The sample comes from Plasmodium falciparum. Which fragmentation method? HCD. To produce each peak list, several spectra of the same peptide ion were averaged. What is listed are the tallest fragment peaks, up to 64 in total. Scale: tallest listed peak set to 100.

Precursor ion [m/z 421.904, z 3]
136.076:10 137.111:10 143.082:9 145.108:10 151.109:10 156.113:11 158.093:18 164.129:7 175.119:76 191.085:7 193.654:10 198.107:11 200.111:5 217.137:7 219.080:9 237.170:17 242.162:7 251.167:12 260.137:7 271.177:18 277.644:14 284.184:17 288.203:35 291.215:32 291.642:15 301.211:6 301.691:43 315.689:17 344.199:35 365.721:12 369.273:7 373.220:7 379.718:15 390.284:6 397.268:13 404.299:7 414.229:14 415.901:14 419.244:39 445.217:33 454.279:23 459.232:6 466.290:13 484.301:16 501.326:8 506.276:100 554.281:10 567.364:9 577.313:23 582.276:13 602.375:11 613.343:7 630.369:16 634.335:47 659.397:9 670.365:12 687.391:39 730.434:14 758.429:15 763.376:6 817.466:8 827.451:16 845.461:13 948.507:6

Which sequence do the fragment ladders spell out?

The precursor's neutral mass is 1262.690 Da, given m/z 421.904 and charge 3+.

The y ladder begins at 19.018 (water plus a proton) and is read from the C-terminus:
y1 175.119: +156.101 = R
y2 288.203: +113.084 = L/I
y3 419.244: +131.041 = M
y4 506.276: +87.032 = S
y5 577.313: +71.037 = A
y6 634.335: +57.022 = G
y7 763.376: +129.041 = E
MH+ - last y ion: 500.32 = a gap that this step does not resolve

The b ladder begins at 1.007 (a proton) and is read from the N-terminus:
b1 301.211: +300.204 = R with the terminal +144.10
b3 501.326: +200.115 = possibly L/I + S, or T + V (order not shown)
b4 630.369: +129.043 = E
b5 687.391: +57.022 = G
b6 758.429: +71.038 = A
b7 845.461: +87.032 = S
How far from the last b ion to MH+ minus water? 400.23 = a gap that this step does not resolve

These steps get as far as [+144.1021]-R[gap 200.115]EGASMLR, leaving the gaps open. Each L may be isoleucine.

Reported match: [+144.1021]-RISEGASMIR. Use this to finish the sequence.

IS accounts for the 200.115 gap (calc. 200.116).
Whole peptide: calculated 1262.689 Da, measured 1262.690.

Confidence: very strong
Fragment ions: 175.119: y1; 288.203: y2; 419.244: y3; 506.276: y4; 577.313: y5; 634.335: y6; 763.376: y7; 301.211: b1; 151.109: b1^2; 501.326: b3; 251.167: b3^2; 630.369: b4; 315.689: b4^2; 687.391: b5; 344.199: b5^2; 758.429: b6; 379.718: b6^2; 845.461: b7; 158.093: y1-NH3; 271.177: y2-NH3; 397.268: b2-NH3; 484.301: b3-NH3; 242.162: b3-H2O^2; 613.343: b4-NH3; 670.365: b5-NH3; 827.451: b7-H2O; 414.229: b7-H2O^2; 602.375: a4; 659.397: a5; 730.434: a6; 817.466: a7; 415.901: precursor-H2O^3; 191.085: SM-CO internal; 219.080: SM internal; 145.108: whole tag